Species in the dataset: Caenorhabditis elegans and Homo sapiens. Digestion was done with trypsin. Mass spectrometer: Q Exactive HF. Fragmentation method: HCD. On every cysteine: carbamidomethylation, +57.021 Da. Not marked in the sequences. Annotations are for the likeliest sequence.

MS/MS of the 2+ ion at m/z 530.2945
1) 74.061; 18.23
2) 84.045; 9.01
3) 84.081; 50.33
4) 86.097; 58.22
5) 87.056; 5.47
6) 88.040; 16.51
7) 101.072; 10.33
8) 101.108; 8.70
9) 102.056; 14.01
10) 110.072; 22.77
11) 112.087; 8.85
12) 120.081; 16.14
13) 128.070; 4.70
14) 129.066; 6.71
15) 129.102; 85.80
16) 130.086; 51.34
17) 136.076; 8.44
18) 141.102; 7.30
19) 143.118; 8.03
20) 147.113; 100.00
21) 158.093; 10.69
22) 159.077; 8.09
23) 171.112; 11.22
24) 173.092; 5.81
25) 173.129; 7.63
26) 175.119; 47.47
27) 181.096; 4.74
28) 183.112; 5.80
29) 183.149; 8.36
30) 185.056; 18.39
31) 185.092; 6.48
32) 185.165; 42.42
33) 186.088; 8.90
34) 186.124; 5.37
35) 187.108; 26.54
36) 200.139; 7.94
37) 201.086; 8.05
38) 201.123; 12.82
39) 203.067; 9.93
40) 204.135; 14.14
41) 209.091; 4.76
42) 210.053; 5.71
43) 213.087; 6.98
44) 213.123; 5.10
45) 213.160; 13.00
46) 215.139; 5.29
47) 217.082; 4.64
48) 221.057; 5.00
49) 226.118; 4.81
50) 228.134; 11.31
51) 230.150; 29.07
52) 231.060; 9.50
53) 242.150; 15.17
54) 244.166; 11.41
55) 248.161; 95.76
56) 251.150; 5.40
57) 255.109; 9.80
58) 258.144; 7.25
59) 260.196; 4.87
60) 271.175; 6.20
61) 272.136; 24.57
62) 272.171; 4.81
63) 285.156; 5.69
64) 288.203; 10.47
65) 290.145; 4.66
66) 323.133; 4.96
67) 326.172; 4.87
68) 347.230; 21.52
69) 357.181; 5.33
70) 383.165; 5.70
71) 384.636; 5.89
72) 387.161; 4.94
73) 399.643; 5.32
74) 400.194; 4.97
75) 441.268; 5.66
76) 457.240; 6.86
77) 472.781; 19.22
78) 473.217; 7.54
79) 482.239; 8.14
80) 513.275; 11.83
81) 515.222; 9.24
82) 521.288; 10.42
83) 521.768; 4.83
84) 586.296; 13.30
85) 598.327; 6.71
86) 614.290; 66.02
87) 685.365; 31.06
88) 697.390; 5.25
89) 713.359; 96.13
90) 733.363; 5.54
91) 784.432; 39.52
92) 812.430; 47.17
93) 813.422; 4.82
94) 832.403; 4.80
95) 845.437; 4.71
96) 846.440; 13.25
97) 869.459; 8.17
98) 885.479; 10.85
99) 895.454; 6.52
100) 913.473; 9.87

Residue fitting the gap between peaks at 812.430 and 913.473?
Observed 101.043, residue mass 101.048, matched to threonine (T).

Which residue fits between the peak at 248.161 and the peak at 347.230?
Gap: 99.069 | Match: valine (V) | Residue mass: 99.068

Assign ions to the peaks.
y1 = 147.113 | y2 = 248.161 | y3 = 347.230 | y9++ = 472.781 | b2 = 272.136 | b3 = 387.161 | b5 = 515.222 | b6 = 614.290 | b7 = 713.359 | b7++ = 357.181 | b8 = 812.430 | b9 = 913.473 | b9++ = 457.240 | y1-H2O = 129.102 | y1-NH3 = 130.086 | y2-H2O = 230.150 | b2-NH3 = 255.109 | b9-H2O = 895.454 | a1 = 88.040 | a6 = 586.296 | a7 = 685.365 | a8 = 784.432 | a9 = 885.479 | precursor-H2O++ = 521.288 | internal AGV = 228.134 | internal RDAG = 400.194 | immonium T = 74.061 | immonium K-NH3 = 84.081 | immonium K = 101.108 | immonium R-NH3 = 112.087

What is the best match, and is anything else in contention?
DRDAGVVVTK
How sure: 99%

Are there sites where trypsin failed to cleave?
n = 1; after R2.

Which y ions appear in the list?
y1, y2, y3 and y9.